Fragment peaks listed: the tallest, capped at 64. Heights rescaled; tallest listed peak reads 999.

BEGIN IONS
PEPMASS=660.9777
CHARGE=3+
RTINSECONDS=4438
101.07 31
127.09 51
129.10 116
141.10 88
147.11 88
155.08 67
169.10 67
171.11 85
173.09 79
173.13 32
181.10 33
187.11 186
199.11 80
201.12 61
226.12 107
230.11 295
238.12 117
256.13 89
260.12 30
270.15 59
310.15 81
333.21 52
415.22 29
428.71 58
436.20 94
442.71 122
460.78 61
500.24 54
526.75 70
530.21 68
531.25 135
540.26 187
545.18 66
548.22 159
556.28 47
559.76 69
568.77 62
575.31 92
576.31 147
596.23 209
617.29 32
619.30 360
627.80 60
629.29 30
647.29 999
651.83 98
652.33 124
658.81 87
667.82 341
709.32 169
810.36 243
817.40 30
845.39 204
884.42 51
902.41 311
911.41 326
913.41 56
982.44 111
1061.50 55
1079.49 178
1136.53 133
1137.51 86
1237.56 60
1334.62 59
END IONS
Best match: SRGC[+57.0215]SVPTGPATTIC[+57.0215]SSDK
Confidence in the match: 99%
Monoisotopic mass: 1979.9041 Da | Mass error: +3.6 ppm | Intensity explained: 80% | Bond coverage: 12 of 18 | From protein: Keratin-associated protein 3-3 (KRTAP3-3, Q9BYR6) | Position in protein: 6-24 | Organism: Homo sapiens
Fragment matches:
647.29,b6
619.30,a6
667.82,y13++
911.41,y8
902.41,b9
810.36,y7
596.23,y5
845.39,b8
540.26,y10++
187.11,int. SV
1079.49,y10
709.32,y6
548.22,b5
531.25,y10-H2O++
1136.53,y11
442.71,b9-H2O++
238.12,int. PTG-H2O
129.10,y1-H2O
982.44,y9
226.12,int. GPA
436.20,y4
256.13,int. PTG
141.10,int. PA-CO
147.11,y1
658.81,y13-H2O++
171.11,int. PT-CO
199.11,int. PT
173.09,int. AT
526.75,b11-H2O++
559.76,y11-H2O++
530.21,b5-H2O
169.10,int. PA
155.08,int. GP
568.77,y11++
627.80,b13-H2O++
1237.56,y12
270.15,int. PAT
1334.62,y13
1061.50,y10-H2O
500.24,b10++
127.09,int. GP-CO
181.10,int. PT-H2O
817.40,a8
629.29,b6-H2O

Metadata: Material from Homo sapiens was analysed. Recorded for this sample: material: colorectal tissue, microdissected cells (FFPE); clinical group: cancer. Fragmented by HCD.